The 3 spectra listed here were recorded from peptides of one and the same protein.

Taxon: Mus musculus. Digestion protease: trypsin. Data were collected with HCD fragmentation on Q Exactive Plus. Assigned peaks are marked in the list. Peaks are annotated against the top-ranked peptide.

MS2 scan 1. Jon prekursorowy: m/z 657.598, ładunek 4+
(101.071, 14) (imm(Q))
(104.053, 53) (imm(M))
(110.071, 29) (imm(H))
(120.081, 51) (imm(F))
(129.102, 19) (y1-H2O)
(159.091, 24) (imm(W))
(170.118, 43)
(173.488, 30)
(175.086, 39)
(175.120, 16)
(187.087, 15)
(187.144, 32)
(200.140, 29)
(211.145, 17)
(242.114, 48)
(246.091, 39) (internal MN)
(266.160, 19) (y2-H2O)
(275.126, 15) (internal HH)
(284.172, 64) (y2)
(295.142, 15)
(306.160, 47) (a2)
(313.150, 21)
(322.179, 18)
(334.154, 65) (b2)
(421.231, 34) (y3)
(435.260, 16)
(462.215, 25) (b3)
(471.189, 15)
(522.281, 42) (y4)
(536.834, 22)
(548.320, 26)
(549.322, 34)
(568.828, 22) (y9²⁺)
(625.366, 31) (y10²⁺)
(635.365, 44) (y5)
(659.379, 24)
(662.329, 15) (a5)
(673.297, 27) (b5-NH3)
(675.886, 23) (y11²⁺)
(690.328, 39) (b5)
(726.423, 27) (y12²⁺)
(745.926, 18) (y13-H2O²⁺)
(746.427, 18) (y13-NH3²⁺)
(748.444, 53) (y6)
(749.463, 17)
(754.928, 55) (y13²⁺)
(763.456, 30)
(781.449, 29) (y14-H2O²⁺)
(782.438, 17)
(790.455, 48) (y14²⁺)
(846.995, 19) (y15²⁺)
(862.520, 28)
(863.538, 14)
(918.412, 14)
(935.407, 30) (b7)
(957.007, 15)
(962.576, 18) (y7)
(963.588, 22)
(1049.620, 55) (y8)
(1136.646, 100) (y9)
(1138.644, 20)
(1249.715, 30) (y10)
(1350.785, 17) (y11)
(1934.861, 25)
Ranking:
- FWQDLMNIAGTTLSSK[hydroxyisobutyryl]LLTHHK (90%)

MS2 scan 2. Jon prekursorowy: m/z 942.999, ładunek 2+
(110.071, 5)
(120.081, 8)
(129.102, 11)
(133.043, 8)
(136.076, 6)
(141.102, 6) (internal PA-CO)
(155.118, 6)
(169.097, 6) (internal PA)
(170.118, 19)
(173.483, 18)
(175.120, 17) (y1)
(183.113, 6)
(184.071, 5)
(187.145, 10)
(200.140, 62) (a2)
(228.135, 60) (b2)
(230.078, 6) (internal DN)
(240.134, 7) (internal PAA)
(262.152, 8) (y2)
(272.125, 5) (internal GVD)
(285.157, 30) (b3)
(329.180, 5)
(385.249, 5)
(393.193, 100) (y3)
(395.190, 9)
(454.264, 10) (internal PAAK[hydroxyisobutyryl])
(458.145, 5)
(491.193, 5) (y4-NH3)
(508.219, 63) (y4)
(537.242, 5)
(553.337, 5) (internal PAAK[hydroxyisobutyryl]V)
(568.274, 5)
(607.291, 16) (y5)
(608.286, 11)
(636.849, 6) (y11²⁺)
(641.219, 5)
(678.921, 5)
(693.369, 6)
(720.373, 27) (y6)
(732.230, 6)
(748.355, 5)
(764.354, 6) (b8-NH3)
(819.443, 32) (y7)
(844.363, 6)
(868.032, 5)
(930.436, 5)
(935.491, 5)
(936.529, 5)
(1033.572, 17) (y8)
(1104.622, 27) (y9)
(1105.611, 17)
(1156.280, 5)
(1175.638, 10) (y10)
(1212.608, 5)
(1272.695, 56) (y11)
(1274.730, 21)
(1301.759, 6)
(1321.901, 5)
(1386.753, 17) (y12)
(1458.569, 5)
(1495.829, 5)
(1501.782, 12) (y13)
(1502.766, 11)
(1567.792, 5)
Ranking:
- NIGVDNPAAK[hydroxyisobutyryl]VLVDMSR (90%)

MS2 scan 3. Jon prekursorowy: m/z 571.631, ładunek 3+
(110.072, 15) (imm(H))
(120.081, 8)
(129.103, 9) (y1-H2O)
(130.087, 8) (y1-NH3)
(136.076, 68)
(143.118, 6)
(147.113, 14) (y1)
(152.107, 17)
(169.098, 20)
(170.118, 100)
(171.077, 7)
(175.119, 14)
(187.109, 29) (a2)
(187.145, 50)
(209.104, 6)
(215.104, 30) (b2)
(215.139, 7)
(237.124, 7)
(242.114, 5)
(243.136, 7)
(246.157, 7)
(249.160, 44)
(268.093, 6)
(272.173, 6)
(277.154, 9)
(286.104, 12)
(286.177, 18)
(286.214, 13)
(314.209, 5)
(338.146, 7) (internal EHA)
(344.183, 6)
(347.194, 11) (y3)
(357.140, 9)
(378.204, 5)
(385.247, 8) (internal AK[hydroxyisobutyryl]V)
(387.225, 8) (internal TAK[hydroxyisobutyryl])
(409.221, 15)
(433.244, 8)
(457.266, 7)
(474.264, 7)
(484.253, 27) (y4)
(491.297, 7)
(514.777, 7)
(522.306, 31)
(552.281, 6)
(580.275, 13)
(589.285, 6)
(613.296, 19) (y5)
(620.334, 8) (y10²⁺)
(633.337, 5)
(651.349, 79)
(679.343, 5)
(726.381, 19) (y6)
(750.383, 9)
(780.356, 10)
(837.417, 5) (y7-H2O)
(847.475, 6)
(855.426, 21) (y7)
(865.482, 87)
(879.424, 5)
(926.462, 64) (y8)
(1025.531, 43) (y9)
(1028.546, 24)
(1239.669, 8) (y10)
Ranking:
- VDSTAK[hydroxyisobutyryl]VAEIEHAEK (90%)

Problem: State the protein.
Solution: T-complex protein 1 subunit beta (Cct2, P80314).

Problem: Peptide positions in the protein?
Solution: NIGVDNPAAKVLVDMSR (73-89), FWQDLMNIAGTTLSSKLLTHHK (155-176), VDSTAKVAEIEHAEK (258-272).

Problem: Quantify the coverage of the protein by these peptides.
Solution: 54 of its 535 residues (10%).